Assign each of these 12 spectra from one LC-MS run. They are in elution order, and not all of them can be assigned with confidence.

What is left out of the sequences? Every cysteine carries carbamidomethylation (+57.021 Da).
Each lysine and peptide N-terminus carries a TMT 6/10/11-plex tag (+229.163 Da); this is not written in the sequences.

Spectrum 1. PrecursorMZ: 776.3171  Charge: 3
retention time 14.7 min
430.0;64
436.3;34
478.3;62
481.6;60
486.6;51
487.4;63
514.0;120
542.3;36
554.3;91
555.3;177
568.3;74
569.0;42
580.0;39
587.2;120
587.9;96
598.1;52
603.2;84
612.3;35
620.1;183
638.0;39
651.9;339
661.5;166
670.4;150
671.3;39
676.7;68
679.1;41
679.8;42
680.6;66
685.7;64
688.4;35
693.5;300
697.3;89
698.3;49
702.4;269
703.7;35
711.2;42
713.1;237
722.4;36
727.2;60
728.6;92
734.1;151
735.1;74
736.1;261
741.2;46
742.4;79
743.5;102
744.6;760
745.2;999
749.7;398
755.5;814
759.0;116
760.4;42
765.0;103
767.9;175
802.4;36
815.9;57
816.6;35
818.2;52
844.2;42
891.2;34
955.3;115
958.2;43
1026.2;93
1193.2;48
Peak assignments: 436.3 [y4]; 568.3 [b9^2]; 587.9 [y10-H2O^2]; 713.1 [y6]; 734.1 [b12^2]; 743.5 [b5]
Call: GGHM(+15.99)DDGGYSMNFNM(+31.99)SSSR
Confidence: 25%
Alternative assignments: GGHMDDGGYSM(+15.99)NFNM(+31.99)SSSR (5%)
Positional isomers that this scan does not fully resolve.

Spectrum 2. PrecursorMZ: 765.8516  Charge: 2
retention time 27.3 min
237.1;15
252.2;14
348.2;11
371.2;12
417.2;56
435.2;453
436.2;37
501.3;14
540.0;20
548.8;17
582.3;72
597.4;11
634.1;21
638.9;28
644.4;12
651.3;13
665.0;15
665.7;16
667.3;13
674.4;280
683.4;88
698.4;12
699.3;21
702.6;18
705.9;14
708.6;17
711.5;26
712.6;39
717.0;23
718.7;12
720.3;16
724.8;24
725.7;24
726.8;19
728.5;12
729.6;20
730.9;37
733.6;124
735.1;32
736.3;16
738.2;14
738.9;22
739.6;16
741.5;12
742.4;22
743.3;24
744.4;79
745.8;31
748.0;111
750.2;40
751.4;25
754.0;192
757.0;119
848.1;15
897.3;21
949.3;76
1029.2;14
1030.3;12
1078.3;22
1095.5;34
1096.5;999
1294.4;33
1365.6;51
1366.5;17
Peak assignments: 435.2 [y4]; 436.2 [y4 isotope]; 582.3 [y5]; 683.4 [y6]; 733.6 [b5]; 757.0 [p-H2O^2]; 949.3 [b7]; 1096.5 [b8]; 1365.6 [b11]; 1366.5 [b11 isotope]
Call: SQSSNDTFPTAM(+15.99)
Confidence: 99%
Precursor error: +1.0 ppm
Share of listed intensity explained: 55%
Bond coverage: 5 of 11
Protein match: Fumarate hydratase, mitochondrial (FH, P07954)
Order not shown by the fragments: S1-N5, P9-A11

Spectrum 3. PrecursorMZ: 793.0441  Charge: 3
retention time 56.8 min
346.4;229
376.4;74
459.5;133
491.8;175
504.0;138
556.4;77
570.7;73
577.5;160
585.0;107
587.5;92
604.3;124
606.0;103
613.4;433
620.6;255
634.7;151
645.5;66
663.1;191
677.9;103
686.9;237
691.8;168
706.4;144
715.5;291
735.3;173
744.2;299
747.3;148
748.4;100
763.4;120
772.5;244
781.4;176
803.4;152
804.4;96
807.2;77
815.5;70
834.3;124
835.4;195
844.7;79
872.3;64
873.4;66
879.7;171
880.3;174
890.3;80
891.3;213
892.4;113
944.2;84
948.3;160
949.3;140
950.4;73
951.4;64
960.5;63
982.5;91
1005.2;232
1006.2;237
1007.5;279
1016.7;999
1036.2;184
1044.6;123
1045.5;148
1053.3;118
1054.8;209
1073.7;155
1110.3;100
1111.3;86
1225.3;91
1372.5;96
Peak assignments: none made
Call: none found

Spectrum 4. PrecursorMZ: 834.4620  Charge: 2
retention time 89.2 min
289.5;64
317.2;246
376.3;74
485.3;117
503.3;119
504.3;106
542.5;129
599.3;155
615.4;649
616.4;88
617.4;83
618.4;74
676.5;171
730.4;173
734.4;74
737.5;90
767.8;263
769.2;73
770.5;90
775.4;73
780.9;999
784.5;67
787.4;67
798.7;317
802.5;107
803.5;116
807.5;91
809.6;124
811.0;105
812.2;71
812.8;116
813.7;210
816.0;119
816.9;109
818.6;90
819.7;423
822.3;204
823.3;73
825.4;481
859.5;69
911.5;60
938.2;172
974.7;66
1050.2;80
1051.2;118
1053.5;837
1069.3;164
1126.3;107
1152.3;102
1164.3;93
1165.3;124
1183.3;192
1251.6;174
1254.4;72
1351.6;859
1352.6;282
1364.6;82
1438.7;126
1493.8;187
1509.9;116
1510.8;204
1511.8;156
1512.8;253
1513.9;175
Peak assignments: 317.2 [b1]; 485.3 [b3]; 542.5 [b4]; 599.3 [b5]; 615.4 [y5]; 616.4 [y5 isotope]; 676.5 [y13^2]; 730.4 [y6]; 809.6 [b7]; 825.4 [p-H2O^2]; 859.5 [y7]; 1053.5 [b9]; 1069.3 [y9]; 1126.3 [y10]; 1251.6 [b11]; 1254.4 [y12]; 1351.6 [y13]; 1352.6 [y13 isotope]; 1364.6 [b12]; 1493.8 [b13]
Call: SPAGGPLEDVVIER
Confidence: 99%
Precursor error: +0.1 ppm
Share of listed intensity explained: 44%
Bond coverage: 11 of 13
Protein match: Peptidyl-prolyl cis-trans isomerase FKBP10 (FKBP10, Q96AY3)
Order not shown by the fragments: P6-L7

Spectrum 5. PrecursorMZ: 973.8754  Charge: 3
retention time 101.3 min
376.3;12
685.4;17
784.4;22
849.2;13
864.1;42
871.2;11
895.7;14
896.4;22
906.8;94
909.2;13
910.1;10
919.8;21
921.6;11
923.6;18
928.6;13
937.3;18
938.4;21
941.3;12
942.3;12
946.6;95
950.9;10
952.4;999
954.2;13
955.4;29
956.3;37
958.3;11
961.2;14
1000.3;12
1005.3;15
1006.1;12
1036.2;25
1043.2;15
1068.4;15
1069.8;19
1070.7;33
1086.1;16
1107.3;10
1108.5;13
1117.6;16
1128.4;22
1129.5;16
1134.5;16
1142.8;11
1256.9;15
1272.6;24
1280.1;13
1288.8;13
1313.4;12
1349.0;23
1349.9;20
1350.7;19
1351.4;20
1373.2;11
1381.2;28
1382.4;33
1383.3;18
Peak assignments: 784.4 [b5]; 896.4 [y11^2]; 906.8 [b12^2]; 946.6 [b13-H2O^2]; 956.3 [b13^2]; 1128.4 [b8]; 1129.5 [b8 isotope]; 1272.6 [b18^2]
Call: LQTLVSEQPNKDVVEQM(+15.99)EK via the M+1 peak
Confidence: 90%
Alternative assignments: LQTLVSEQPN(+0.98)KDVVEQM(+15.99)EK (5%)
The 1 Da shift has two readings: isotope or deamidation.
Share of listed intensity explained: 16%
Bond coverage: 5 of 18
Protein match: Kinectin (KTN1, Q86UP2)
Order not shown by the fragments: L1-V5, S6-Q8, P9-D12, V14-E18

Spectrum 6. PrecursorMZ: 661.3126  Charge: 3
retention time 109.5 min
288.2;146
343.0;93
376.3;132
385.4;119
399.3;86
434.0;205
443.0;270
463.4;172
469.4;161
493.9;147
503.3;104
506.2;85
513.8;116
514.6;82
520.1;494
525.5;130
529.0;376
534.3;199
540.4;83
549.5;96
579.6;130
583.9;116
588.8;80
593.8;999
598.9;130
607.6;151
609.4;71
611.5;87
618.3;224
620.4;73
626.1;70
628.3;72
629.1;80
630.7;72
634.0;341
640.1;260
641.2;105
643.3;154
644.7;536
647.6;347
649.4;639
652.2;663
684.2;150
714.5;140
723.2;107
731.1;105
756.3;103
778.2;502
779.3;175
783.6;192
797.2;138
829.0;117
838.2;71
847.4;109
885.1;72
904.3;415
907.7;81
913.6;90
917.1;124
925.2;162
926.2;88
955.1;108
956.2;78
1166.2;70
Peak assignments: 288.2 [y2]; 463.4 [y7^2]; 503.3 [y4]; 513.8 [y8^2]; 529.0 [b7^2]; 549.5 [y9^2]; 618.3 [y5]; 649.4 [y11^2]; 684.2 [b3]; 723.2 [y12^2]; 778.2 [y6]; 783.6 [b11^2]; 797.2 [b4]; 838.2 [b12-H2O^2]; 847.4 [b12^2]; 904.3 [b13^2]; 925.2 [y7]; 926.2 [y7 isotope]
Call: FCM(+15.99)ISATFCDSQLR via the M+1 peak
Confidence: 99%
Share of listed intensity explained: 32%
Bond coverage: 12 of 13
Protein match: Condensin complex subunit 1 (NCAPD2, Q15021)
Order not shown by the fragments: F1-C2

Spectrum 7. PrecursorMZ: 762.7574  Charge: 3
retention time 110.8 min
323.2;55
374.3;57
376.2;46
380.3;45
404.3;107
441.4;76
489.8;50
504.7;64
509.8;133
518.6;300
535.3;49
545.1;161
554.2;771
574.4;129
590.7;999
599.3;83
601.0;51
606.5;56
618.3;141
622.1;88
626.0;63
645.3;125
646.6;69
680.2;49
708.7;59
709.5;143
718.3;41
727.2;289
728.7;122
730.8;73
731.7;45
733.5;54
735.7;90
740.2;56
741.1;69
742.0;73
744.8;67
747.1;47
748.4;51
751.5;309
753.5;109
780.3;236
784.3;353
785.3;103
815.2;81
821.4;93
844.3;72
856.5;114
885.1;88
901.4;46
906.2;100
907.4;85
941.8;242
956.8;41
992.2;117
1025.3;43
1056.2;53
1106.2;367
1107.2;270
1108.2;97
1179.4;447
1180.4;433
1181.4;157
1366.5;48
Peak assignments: 323.2 [y7^2]; 374.3 [b2]; 404.3 [y4]; 574.4 [y6]; 590.7 [y13^2]; 599.3 [b5]; 626.0 [y14^2]; 645.3 [y7]; 727.2 [b6]; 735.7 [b15^2]; 751.5 [y17^2]; 780.3 [y18^2]; 784.3 [b7]; 785.3 [b7 isotope]; 815.2 [y9]; 821.4 [b17^2]; 856.5 [b18^2]; 885.1 [b19^2]; 941.8 [b20^2]; 956.8 [y22^2]; 992.2 [b21^2]; 1056.2 [b23^2]; 1106.2 [b11]; 1107.2 [b11 isotope]; 1179.4 [y13]
Call: GSPGAQGPPGAPGPLGIAGITGAR via the M+1 peak
Confidence: 90%
Share of listed intensity explained: 54%
Bond coverage: 13 of 23
Protein match: Collagen alpha-1(III) chain (COL3A1, P02461)
Order not shown by the fragments: G1-S2, P3-A5, P8-G10, P12-L15, G16-I17, G22-A23

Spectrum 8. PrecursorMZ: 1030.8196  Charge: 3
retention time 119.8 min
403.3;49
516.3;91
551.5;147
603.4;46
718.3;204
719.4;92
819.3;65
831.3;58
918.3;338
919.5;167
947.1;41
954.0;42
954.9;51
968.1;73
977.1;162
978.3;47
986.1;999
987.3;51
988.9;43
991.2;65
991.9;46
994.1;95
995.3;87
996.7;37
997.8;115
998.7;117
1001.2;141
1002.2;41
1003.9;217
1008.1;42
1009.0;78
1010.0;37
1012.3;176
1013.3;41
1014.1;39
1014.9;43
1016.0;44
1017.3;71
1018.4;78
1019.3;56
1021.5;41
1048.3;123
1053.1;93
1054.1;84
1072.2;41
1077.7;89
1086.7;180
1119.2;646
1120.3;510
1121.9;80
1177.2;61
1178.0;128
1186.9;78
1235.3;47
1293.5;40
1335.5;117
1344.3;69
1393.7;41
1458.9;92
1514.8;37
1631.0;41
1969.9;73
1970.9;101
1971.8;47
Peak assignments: 403.3 [y3]; 516.3 [y4]; 603.4 [y5]; 718.3 [y6]; 719.4 [y6 isotope]; 819.3 [b7]; 831.3 [y7]; 918.3 [y8]; 919.5 [y8 isotope]; 977.1 [y18-H2O^2]; 986.1 [y18^2]; 1012.3 [y19-H2O^2]; 1017.3 [y9]; 1021.5 [y19^2]; 1048.3 [b9]; 1072.2 [y20^2]; 1077.7 [b20-H2O^2]; 1086.7 [b20^2]; 1119.2 [b10]; 1120.3 [b10 isotope]; 1178.0 [b22-H2O^2 or b22-NH3^2]; 1293.5 [y11]; 1970.9 [y18]; 1971.8 [y18 isotope]
Call: SSAGSAEQTAPGDSTGYM(+15.99)EVSLDSLDLR via the M+1 peak
Confidence: 50%
Alternative assignments: SSAGSAEQTAP(+15.99)GDSTGYMEVSLDSLDLR via the M+1 peak (35%)
Positional isomers that this scan does not fully resolve.
Protein match: Histone-lysine N-methyltransferase EHMT1 (EHMT1, Q9H9B1)

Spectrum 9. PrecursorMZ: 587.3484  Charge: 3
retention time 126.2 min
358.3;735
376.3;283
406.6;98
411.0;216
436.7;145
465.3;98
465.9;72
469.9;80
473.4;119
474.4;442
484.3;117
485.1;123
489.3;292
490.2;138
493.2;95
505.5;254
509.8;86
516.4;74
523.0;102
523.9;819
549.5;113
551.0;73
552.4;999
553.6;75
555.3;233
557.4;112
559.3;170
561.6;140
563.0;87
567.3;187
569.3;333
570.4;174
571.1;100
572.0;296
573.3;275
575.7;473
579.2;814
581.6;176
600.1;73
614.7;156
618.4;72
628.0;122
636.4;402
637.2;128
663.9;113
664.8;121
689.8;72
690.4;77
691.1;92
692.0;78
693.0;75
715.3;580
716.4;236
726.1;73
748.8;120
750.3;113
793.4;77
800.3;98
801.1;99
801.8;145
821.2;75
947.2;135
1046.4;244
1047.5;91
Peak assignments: 358.3 [b5^2 or y7^2]; 465.3 [b7^2]; 489.3 [y5]; 523.0 [y10^2]; 579.2 [b9^2]; 636.4 [b10^2]; 715.3 [b5]
Call: ATLVTITNNIGSVAR via the M+1 peak
Confidence: 45%

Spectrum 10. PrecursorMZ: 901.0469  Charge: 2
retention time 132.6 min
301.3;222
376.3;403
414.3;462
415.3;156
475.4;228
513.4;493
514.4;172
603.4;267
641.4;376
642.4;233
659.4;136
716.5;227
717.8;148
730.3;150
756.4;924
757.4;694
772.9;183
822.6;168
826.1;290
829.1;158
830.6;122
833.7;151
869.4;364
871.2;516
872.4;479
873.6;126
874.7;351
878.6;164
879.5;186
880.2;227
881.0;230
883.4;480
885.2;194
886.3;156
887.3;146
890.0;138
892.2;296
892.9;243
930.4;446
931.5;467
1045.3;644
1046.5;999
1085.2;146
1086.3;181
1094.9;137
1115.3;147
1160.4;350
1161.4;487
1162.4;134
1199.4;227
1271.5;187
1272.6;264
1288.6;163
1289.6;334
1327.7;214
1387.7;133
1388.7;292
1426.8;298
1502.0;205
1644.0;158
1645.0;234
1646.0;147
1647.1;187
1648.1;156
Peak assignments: 301.3 [b1]; 376.3 [y1]; 414.3 [b2]; 415.3 [b2 isotope]; 475.4 [y2]; 513.4 [b3]; 514.4 [b3 isotope]; 603.4 [y3]; 641.4 [b4]; 716.5 [y4]; 756.4 [b5]; 871.2 [b6]; 892.2 [p-H2O^2]; 930.4 [y6]; 1045.3 [y7]; 1160.4 [y8]; 1288.6 [y9]; 1387.7 [y10]
Call: ALVQN(+0.98)DTLLQVK
Confidence: 98%
Precursor error: +1.7 ppm
Share of listed intensity explained: 36%
Bond coverage: 10 of 11
Protein match: Histone H1.10 (H1-10, Q92522)
Order not shown by the fragments: T7-L8

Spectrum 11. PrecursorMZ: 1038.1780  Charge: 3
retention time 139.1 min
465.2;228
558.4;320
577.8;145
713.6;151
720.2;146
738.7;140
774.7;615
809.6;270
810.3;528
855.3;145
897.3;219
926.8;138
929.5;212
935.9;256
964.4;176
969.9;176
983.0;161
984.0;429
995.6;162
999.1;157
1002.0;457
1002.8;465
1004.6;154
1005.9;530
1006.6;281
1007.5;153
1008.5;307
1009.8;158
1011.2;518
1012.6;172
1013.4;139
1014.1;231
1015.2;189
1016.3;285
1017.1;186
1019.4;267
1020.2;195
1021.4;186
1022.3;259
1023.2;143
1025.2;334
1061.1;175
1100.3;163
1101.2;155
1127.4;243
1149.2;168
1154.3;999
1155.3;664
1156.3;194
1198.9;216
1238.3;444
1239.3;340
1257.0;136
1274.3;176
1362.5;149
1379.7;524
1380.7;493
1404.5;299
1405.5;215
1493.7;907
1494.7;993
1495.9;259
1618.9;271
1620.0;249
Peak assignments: 558.4 [b3]; 897.3 [b6]; 1011.2 [y10]; 1022.3 [b18^2]; 1025.2 [b7]; 1154.3 [b8]; 1155.3 [b8 isotope]; 1238.3 [y13]; 1239.3 [y13 isotope]; 1362.5 [b10-NH3]; 1379.7 [b10]; 1380.7 [b10 isotope]; 1493.7 [y16]; 1494.7 [y16 isotope]; 1618.9 [b13]; 1620.0 [b13 isotope]
Call: EAQPELQEPQPAAPGTP(+15.99)GGFSEVMGSALA via the M+1 peak
Confidence: 45%
Alternative assignments: EAQPELQEPQPAAP(+15.99)GTPGGFSEVMGSALA via the M+1 peak (20%); EAQPELQEPQPAAPGTPGGFSEVM(+15.99)GSALA via the M+1 peak (20%)
Positional isomers that this scan does not fully resolve.
Protein match: tRNA-dihydrouridine(16/17) synthase [NAD(P)(+)]-like (DUS1L, Q6P1R4)

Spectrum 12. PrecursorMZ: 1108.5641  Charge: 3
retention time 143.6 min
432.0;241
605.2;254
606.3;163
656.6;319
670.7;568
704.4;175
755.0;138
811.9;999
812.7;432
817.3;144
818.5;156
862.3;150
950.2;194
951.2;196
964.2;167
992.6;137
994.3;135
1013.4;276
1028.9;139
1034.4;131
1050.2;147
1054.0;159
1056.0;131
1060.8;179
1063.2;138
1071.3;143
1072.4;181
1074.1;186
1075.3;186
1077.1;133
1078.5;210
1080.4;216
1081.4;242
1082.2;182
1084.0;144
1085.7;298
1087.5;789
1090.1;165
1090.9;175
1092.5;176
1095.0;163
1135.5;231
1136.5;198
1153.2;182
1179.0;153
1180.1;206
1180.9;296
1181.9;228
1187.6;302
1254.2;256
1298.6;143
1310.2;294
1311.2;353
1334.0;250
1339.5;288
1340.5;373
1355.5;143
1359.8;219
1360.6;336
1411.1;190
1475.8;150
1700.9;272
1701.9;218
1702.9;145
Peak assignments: 432.0 [b3^2]; 605.2 [y3]; 670.7 [b6^2]; 704.4 [y4]; 811.9 [b9^2]; 817.3 [y5]; 862.3 [b3]; 992.6 [y16^2]; 1013.4 [b13^2]; 1078.5 [y7]; 1085.7 [y17^2 or b14-H2O^2]; 1135.5 [y8]; 1180.1 [b16^2]; 1298.6 [y9]; 1310.2 [b18^2]; 1339.5 [b6]; 1359.8 [b19^2 or y21-H2O^2]; 1700.9 [y13]; 1701.9 [y13 isotope]
Call: KCDQYWPADGSEEYGNFLVTQK via the M+1 peak
Confidence: 95%
Share of listed intensity explained: 36%
Bond coverage: 10 of 21
Protein match: Receptor-type tyrosine-protein phosphatase zeta (PTPRZ1, P23471)
Order not shown by the fragments: K1-D3, Q4-W6, P7-D9, G10-E13, T20-K22

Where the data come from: The specimen is from Homo sapiens. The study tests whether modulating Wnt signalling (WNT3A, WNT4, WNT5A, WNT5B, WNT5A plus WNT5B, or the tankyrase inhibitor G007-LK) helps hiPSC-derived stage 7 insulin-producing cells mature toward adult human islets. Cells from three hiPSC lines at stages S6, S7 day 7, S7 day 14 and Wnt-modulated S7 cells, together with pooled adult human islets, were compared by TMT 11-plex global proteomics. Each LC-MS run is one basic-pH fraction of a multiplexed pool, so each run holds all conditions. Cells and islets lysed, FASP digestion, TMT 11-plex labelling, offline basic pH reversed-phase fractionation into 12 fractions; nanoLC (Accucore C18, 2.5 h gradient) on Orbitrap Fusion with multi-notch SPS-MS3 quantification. The sample: run type: fraction series; material: hiPSC-derived pancreatic endocrine cells and adult pancreatic islets (mixed in TMT pool); extract: basic pH reversed-phase peptide fraction. The proteins were cleaved with trypsin. Data were collected with CID fragmentation on Orbitrap Fusion. Fragment tolerance: 0.5 m/z.